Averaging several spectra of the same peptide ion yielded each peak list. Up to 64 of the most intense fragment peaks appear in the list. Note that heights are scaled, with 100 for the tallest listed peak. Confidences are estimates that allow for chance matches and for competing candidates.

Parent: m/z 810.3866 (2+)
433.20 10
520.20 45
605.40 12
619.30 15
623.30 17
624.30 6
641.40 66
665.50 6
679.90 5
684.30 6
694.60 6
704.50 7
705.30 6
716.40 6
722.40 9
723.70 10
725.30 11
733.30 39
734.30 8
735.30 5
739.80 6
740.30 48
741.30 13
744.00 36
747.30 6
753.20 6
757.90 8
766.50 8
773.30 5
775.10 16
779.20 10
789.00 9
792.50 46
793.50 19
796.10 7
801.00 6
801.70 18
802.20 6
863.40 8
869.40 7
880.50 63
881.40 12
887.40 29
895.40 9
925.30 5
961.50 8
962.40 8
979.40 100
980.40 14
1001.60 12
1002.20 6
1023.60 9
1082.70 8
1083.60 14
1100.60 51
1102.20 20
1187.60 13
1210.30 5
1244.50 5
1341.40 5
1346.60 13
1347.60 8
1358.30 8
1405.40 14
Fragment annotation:
m/z 433.20: y(4)
m/z 520.20: y(5)
m/z 619.30: y(6)
m/z 733.30: y(7)
m/z 880.50: y(8)
m/z 979.40: y(9)
m/z 1346.60: y(13)
m/z 641.40: b(7)
m/z 740.30: b(8)
m/z 887.40: b(9)
m/z 1001.60: b(10)
m/z 1100.60: b(11)
m/z 1187.60: b(12)
m/z 1244.50: b(13)
m/z 716.40: y(7)-NH3
m/z 863.40: y(8)-NH3
m/z 961.50: y(9)-H2O
m/z 962.40: y(9)-NH3
m/z 623.30: b(7)-H2O
m/z 722.40: b(8)-H2O
m/z 869.40: b(9)-H2O
m/z 1082.70: b(11)-H2O
m/z 1083.60: b(11)-NH3
m/z 801.70: p-H2O 2+
m/z 734.30: y(7) isotope
m/z 741.30: b(8) isotope
m/z 881.40: y(8) isotope
m/z 980.40: y(9) isotope
m/z 1347.60: y(13) isotope
ID: TTAPNGVVFNVSGNQD [0.99]
PTMs: none | Formula: C68H106N20O26 | Explained intensity: 65% | Protein: Non-selective voltage-gated ion channel (por1, Q9P544) | Species: Schizosaccharomyces pombe | Stretches of unproven order: T1-A3, P4-V7, N14-D16

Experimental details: Taxonomy: Schizosaccharomyces pombe. Ions fragmented via CID. Fragments were measured at unit resolution, so match them within 0.5 m/z.